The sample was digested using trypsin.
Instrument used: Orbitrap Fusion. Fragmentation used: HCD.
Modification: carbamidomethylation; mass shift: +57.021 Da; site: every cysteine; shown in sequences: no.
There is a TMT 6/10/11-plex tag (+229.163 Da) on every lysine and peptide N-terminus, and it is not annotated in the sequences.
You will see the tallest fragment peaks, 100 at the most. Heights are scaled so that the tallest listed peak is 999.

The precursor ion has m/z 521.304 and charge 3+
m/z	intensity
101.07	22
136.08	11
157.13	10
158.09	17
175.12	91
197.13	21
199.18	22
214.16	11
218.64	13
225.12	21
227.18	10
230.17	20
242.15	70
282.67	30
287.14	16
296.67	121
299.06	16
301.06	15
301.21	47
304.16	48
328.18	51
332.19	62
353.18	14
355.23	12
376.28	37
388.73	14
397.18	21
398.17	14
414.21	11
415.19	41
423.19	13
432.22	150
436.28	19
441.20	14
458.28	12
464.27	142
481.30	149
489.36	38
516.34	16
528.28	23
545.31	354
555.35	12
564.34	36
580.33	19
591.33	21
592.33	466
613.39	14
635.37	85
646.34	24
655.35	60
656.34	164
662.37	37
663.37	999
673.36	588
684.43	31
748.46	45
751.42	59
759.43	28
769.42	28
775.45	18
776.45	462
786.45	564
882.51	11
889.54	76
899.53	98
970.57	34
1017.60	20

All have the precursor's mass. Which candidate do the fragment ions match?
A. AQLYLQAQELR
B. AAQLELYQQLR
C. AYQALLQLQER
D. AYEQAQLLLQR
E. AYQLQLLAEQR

AYQALLQLQER, option C. Compare the matched b and y ions: 4 for A, 3 for B, 15 for C, 3 for D and 6 for E.

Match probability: 99%
What each peak is: 101.07 [imm Q], 136.08 [imm Y], 158.09 [y1-NH3], 175.12 [y1], 199.18 [LL-CO internal], 214.16 [LQ-CO internal], 227.18 [LL internal], 230.17 [whole tag], 242.15 [LQ internal], 287.14 [y2-NH3], 301.21 [b1], 304.16 [y2], 328.18 [y5-H2O++], 355.23 [LLQ internal], 414.21 [y3-H2O], 415.19 [y3-NH3], 432.22 [y3], 436.28 [a2], 464.27 [b2], 528.28 [y4-NH3], 545.31 [y4], 564.34 [a3], 592.33 [b3], 635.37 [a4], 646.34 [b4-NH3], 655.35 [y5-H2O], 656.34 [y5-NH3], 663.37 [b4], 673.36 [y5], 748.46 [a5], 759.43 [b5-NH3], 769.42 [y6-NH3], 776.45 [b5], 786.45 [y6], 882.51 [y7-NH3], 889.54 [b6], 899.53 [y7], 970.57 [y8], 1017.60 [b7]